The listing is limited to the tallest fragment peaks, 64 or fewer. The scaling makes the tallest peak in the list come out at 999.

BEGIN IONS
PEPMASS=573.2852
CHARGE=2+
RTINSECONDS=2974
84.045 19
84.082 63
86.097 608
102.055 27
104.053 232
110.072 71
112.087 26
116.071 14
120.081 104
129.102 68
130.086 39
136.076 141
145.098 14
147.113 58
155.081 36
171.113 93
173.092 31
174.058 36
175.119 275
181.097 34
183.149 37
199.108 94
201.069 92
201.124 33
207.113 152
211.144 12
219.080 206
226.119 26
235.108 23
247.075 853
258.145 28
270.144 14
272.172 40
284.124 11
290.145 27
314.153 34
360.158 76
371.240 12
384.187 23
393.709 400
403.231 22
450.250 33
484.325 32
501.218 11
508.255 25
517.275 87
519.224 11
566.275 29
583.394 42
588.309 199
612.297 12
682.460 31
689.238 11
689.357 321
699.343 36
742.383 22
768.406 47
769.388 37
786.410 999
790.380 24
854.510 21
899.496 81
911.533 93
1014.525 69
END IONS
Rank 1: MDLPTANLDR (very high)
Mods: none
Formula: C47H80N14O17S
Monoisotopic mass: 1144.5547 Da
Mass error: +1.0 ppm
Share of listed intensity explained: 77%
Bond coverage: 9 of 9
Source protein: Translation initiation factor IF-2 (infB, Q1DAM6)
Organism: Myxococcus xanthus
Precursor neutral mass: 1144.556 Da
Residues the ladder does not order: none
Peak identities:
86.097  immonium L/I
104.053  immonium M
112.087  immonium R-NH3
145.098  internal TA-CO
155.081  internal TA-H2O
171.113  internal PT-CO
173.092  internal TA
175.119  y_1+
181.097  internal PT-H2O
183.149  internal LP-CO
199.108  internal PT
211.144  internal LP
219.080  a_2+
247.075  b_2+
270.144  internal PTA
290.145  y_2+
360.158  b_3+
384.187  internal PTAN
393.709  y_7++
403.231  y_3+
450.250  y_8++
517.275  y_4+
588.309  y_5+
612.297  internal PTANLD
689.357  y_6+
768.406  y_7-H2O+
769.388  y_7-NH3+
786.410  y_7+
899.496  y_8+
1014.525  y_9+
Likely interfering peptide: AYGGDVVLVPR (2+, m/z 573.32): b_2+ 235.108, y_2+ 272.172, y_3+ 371.240, y_4+ 484.325, y_5+ 583.394, y_6+ 682.460, y_8+ 854.510, y_9+ 911.533

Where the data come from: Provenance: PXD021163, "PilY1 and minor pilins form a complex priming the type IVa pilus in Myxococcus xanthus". Sampled organism(s): Myxococcus xanthus DK 1622. Sample conditions: strain: DK1622 derivative. Proteolysis was carried out with trypsin. Instrument used: Q Exactive.